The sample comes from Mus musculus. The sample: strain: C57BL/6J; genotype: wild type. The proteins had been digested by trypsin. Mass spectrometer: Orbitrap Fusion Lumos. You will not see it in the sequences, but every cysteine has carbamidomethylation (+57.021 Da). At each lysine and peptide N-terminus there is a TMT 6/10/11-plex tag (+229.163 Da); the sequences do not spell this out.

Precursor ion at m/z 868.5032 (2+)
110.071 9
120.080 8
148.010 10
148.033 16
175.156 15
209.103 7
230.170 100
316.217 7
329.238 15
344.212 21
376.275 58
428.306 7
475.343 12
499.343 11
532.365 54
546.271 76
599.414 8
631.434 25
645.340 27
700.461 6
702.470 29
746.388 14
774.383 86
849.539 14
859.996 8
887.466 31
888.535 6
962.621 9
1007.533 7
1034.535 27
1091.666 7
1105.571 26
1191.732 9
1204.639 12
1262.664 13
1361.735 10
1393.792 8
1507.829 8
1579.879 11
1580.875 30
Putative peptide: NSDVEIFAVGVK (near certain)
Mods: only the fixed ones
Molecular formula: C73[13C]8H132N16[15N]2O23
Theoretical neutral mass: 1734.9922 Da
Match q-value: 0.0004
Protein: Collagen alpha-1(XII) chain (Col12a1, Q60847)
Location: 566-577
Protein's organism: Mus musculus
Neutral mass: 1734.992 Da
Peak labels:
230.170,cleaved tag
774.383,b5
546.271,b3
376.275,y1
532.365,y3
887.466,b6
702.470,y5
645.340,b4
1034.535,b7
1105.571,b8
631.434,y4
344.212,b1
746.388,a5
849.539,y6
475.343,y2
1204.639,b9
962.621,y7
859.996,precursor-NH3++
120.080,immonium F
316.217,a1
1091.666,y8